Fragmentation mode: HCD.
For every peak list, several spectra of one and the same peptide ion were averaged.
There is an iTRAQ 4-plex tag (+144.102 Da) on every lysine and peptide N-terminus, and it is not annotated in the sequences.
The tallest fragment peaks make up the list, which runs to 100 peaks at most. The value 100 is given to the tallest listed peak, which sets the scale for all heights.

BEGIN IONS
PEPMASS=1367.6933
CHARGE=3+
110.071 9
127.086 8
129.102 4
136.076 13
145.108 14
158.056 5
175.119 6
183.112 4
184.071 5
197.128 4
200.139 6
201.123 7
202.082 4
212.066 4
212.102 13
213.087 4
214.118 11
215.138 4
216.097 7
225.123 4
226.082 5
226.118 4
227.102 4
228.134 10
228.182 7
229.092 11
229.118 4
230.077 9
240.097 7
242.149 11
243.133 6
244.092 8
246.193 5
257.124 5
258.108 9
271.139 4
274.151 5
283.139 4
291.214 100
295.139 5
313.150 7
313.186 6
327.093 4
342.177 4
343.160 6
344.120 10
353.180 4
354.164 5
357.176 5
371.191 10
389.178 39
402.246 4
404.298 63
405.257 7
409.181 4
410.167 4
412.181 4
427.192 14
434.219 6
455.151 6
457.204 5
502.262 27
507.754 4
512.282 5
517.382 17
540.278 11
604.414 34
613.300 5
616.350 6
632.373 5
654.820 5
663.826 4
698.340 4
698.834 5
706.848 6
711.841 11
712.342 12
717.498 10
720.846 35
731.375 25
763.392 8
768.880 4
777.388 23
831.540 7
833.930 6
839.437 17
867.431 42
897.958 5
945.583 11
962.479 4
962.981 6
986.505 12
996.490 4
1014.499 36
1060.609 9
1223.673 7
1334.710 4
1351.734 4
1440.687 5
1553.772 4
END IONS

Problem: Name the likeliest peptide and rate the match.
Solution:
1) EDILDHFPNTNILQEIENNDLQQYDNNLSIIK (prob. 0.99)

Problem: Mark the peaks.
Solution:
m/z 110.071: imm H
m/z 136.076: imm Y
m/z 145.108: cleaved tag
m/z 183.112: int. LS-H2O
m/z 200.139: int. NI-CO
m/z 201.123: int. LS
m/z 202.082: int. ND-CO
m/z 212.102: int. PN
m/z 215.138: int. EI-CO
m/z 216.097: int. NT
m/z 225.123: int. EI-H2O
m/z 226.082: int. EN-H2O
m/z 228.134: int. NI
m/z 229.092: int. NN
m/z 229.118: int. DI
m/z 230.077: int. ND
m/z 240.097: int. QE-H2O
m/z 242.149: int. LQ
m/z 243.133: int. EI
m/z 244.092: int. EN
m/z 257.124: int. QQ
m/z 258.108: int. QE
m/z 274.151: b1
m/z 291.214: y1
m/z 295.139: int. PNT-H2O
m/z 313.150: int. PNT
m/z 342.177: int. NNL
m/z 343.160: int. NDL
m/z 344.120: int. NND
m/z 353.180: int. LQE-H2O
m/z 357.176: int. IEN
m/z 371.191: int. LQE
m/z 389.178: b2
m/z 404.298: y2
m/z 427.192: int. PNTN
m/z 434.219: b6++
m/z 457.204: int. NNDL
m/z 502.262: b3
m/z 507.754: b7++
m/z 517.382: y3
m/z 540.278: int. PNTNI
m/z 604.414: y4
m/z 613.300: b9++
m/z 654.820: b10-H2O++
m/z 663.826: b10++
m/z 711.841: b11-H2O++
m/z 712.342: b11-H2O++ 13C
m/z 717.498: y5
m/z 720.846: b11++
m/z 768.880: b12-NH3++
m/z 777.388: b12++
m/z 831.540: y6
m/z 833.930: b13++
m/z 839.437: a6
m/z 867.431: b6
m/z 897.958: b14++
m/z 945.583: y7
m/z 962.479: b15++
m/z 962.981: b15++ 13C
m/z 986.505: a7
m/z 996.490: b7-H2O
m/z 1014.499: b7
m/z 1060.609: y8
m/z 1223.673: y9
m/z 1334.710: y10-NH3
m/z 1351.734: y10
m/z 1440.687: b11
m/z 1553.772: b12

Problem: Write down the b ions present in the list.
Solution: b1, b2, b3, b6, b7, b9, b10, b11, b12, b13, b14 and b15.

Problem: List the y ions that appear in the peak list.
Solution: y1, y2, y3, y4, y5, y6, y7, y8, y9 and y10.

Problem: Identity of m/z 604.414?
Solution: That peak, m/z 604.414, is y4: the last 4 residues (SIIK), charge 1+.